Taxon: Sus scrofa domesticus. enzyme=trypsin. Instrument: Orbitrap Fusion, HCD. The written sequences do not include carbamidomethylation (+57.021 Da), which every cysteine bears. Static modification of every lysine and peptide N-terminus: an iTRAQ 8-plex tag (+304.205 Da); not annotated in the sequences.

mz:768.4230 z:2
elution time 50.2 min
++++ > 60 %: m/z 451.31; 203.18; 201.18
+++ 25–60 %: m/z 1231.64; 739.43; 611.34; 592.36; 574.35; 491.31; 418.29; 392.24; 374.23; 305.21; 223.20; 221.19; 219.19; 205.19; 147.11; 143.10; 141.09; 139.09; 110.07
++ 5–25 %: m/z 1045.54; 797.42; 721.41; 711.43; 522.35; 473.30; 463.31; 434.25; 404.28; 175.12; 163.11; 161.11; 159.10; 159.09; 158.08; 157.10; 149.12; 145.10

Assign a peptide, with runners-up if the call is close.
SVTFWCK [high]

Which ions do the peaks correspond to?
159.09  Imm-W
392.24  b1
451.31  y1
463.31  a2
473.30  b2-H2O
491.31  b2
574.35  b3-H2O
592.36  b3
611.34  y2
711.43  a4
721.41  b4-H2O
739.43  b4
797.42  y3
1045.54  y5

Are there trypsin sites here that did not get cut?
No, none.

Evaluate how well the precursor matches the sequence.
We calculate m/z 768.4286, so the error is -7.4 ppm.

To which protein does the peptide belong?
Titin (A0A480SN35), residues 7525 to 7531 (shared; other genes: 18).

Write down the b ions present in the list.
b1, b2, b3 and b4.